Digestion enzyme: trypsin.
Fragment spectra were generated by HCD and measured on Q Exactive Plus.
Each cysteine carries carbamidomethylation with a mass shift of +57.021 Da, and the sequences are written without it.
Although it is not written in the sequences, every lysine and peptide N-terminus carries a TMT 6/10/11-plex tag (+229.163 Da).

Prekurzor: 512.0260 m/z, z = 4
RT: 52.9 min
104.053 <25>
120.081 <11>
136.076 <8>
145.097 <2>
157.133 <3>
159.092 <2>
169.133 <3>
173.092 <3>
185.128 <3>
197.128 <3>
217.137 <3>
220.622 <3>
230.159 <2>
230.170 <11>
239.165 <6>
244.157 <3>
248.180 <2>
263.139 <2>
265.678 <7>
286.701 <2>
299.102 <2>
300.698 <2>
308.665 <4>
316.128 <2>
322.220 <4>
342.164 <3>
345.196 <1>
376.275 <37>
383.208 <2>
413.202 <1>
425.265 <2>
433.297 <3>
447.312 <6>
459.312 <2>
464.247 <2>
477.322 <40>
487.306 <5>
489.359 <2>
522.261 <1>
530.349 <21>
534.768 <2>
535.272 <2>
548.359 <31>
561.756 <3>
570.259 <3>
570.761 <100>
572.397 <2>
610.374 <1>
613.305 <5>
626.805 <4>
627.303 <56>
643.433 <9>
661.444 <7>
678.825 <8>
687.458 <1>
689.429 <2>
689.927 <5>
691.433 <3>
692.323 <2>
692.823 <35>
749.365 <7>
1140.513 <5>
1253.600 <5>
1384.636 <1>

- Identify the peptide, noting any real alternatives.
  * DRDFFDDLMLATK, probability 99%

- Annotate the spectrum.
  376.275 is y1+, 477.322 is y2+, 239.165 is y2++, 548.359 is y3+, 661.444 is y4+, 345.196 is b1+, 308.665 is b3++, 1140.513 is b7+, 570.761 is b7++, 1253.600 is b8+, 627.303 is b8++, 1384.636 is b9+, 692.823 is b9++, 749.365 is b10++, 459.312 is y2-H2O+, 230.159 is y2-H2O++, 530.349 is y3-H2O+, 265.678 is y3-H2O++, 643.433 is y4-H2O+, 322.220 is y4-H2O++, 561.756 is b7-H2O++, 145.097 is internal AT-CO, 157.133 is internal LA-CO, 173.092 is internal AT, 185.128 is internal LA, 104.053 is immonium M, 120.081 is immonium F, 230.170 is intact tag